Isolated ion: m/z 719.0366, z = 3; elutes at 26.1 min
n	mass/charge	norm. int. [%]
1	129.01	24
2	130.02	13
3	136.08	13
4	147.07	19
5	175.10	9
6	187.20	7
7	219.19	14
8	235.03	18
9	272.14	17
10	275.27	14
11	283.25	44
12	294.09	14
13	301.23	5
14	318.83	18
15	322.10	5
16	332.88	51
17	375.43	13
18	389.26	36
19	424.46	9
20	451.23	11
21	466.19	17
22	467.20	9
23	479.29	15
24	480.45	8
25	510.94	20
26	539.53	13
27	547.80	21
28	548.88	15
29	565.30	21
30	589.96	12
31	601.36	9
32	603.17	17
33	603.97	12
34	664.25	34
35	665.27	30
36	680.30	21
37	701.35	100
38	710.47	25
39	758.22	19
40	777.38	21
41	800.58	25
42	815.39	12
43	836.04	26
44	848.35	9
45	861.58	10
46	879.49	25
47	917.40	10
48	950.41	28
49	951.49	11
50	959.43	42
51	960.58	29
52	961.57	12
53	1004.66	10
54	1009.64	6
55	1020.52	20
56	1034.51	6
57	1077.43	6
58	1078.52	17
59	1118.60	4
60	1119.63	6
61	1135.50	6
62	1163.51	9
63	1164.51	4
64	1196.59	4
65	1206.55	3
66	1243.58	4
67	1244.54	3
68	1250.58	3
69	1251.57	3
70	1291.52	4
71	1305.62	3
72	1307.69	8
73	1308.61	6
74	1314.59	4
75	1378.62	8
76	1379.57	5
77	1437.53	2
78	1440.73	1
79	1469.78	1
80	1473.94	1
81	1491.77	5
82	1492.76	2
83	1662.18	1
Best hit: RN[Deamidated]GHVVIAGDGQATLGNTVM[Oxidation]K (prob. 98%)
Modifications: deamidation on N2 and oxidation on M20
Formula: C89H151N29O31S
Bond coverage: 14 of 20
Peak identities: 147.07 y1; 294.09 y2; 665.27 y6; 879.49 y8; 950.41 y9; 1078.52 y10; 1135.50 y11; 1250.58 y12; 1307.69 y13; 1378.62 y14; 1491.77 y15; 272.14 b2; 466.19 b4; 565.30 b5; 283.25 b5^2+; 664.25 b6; 332.88 b6^2+; 777.38 b7; 389.26 b7^2+; 848.35 b8; 1020.52 b10; 510.94 b10^2+; 1077.43 b11; 603.17 b12^2+; 1118.60 y11-NH3; 680.30 b14-H2O^2+; 301.23 a3; 129.01 a1 or y1-H2O; 539.53 b11^2+ or y10^2+; 951.49 y9 isotope; 1308.61 y13 isotope; 1379.57 y14 isotope; 1492.76 y15 isotope

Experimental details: Proteolytic enzyme: trypsin. The spectra come from Orbitrap Fusion, and fragmentation was by HCD. Fragments were measured at unit resolution, so match them within 0.5 m/z.